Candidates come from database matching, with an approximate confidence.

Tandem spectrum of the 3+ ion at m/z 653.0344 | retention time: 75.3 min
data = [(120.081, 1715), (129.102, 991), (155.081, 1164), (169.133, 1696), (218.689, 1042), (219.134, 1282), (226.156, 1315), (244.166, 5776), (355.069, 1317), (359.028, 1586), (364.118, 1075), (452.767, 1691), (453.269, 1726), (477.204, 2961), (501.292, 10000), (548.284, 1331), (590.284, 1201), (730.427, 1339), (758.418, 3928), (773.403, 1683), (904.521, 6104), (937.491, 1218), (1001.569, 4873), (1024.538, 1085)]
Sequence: ISEM(+15.99)LLGPVPPGFVFLPK
Estimated confidence: 90%
Other candidates: none
Calculated mass: 1956.0794 Da; Intensity explained: 72%; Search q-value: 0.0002; Species: Mus musculus; Observed mass: 1956.081 Da; Order taken from the database: I1-M4, L6-V9, P11-L16, P17-K18
Peak annotations: [(120.08, "imm F"), (129.10, "y1-H2O"), (155.08, "GP internal"), (226.16, "y2-H2O"), (244.17, "y2"), (364.12, "SEM(+15.99) internal"), (452.77, "y8++"), (453.27, "y8++ isotope"), (477.20, "b4"), (501.29, "y9++"), (548.28, "PGFVF internal"), (590.28, "b5"), (904.52, "y8"), (1001.57, "y9")]

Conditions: This one is from Mus musculus. Sample conditions: material: brain lysate; extract: RNA pulldown eluate (biotin elution). The proteins had been digested by trypsin. Acquired on Q Exactive HF.